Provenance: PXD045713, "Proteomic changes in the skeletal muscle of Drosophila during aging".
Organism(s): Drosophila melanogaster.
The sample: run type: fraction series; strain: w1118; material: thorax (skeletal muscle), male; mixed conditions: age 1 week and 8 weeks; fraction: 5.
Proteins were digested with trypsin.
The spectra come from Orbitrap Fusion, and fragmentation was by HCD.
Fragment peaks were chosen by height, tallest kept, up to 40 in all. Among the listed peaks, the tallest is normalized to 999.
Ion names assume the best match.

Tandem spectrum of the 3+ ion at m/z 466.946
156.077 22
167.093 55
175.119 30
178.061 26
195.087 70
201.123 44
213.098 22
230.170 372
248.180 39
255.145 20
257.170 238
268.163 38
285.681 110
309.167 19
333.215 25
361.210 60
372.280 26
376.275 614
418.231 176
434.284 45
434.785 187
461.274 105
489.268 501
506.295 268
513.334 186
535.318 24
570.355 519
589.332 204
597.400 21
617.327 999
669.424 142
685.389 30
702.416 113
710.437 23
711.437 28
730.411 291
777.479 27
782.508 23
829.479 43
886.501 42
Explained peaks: 376.275 = y1 +K[TMT6plex]; 513.334 = y2 +H; 257.170 = y2++; 570.355 = y3 +G; 285.681 = y3++; 669.424 = y4 +V; 782.508 = y5 +L; 361.210 = b1 +[TMT6plex]-M; 418.231 = b2 +G; 489.268 = b3 +A; 617.327 = b4 +Q; 730.411 = b5 +L; 829.479 = b6 +V; 886.501 = b7 +G; 333.215 = a1; 589.332 = a4; 702.416 = a5; 461.274 = precursor-NH3+++; 167.093 = int(GH-CO); 195.087 = int(GH); 230.170 = intact tag
Sequence: [TMT6plex]-MGAQLVGHK[TMT6plex] (confidence 99%)
Formula: C56[13C]8H109N15[15N]2O15S | Calculated monoisotopic mass: 1397.8219 Da | Intensity explained: 84% | Cleavages seen: 8 of 8 | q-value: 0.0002 | From protein: carboxylesterase (alpha-Est2, Q961N0) | Protein positions: 13-21 | Observed mass: 1397.816 Da